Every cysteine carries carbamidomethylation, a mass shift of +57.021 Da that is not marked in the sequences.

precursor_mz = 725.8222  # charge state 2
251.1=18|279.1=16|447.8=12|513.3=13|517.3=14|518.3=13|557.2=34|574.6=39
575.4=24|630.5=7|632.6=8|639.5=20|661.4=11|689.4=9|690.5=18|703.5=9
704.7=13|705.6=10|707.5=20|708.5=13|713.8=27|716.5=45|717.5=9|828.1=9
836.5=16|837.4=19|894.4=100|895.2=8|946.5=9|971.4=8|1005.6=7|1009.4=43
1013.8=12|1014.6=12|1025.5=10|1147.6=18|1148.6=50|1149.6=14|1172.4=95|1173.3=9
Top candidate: FMYDPMADAYVK, 90%
Modifications: none | Elemental formula: C67H95N13O19S2 | Explained intensity: 46% | Bonds covered: 4 of 11 | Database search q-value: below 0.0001 | Order not fixed by the main ion series: F1-M2, P5-D8, A9-K12
Assigned peaks:
a2	251.1
b2	279.1
y8(2+)	447.8
b4	557.2
prec-18(2+)	716.5
y8	894.4
y8 iso1	895.2
b8	971.4
y9	1009.4
y10	1172.4
y10 iso1	1173.3

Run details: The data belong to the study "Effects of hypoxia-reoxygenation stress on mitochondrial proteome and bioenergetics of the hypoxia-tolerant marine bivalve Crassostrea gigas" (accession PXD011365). Species: Magallana gigas. Recorded for this sample: material: gill mitochondria; extract: phosphoprotein-enriched mitochondrial proteins. Cleaved with trypsin. MS2 resolution: low (0.5 m/z tolerance).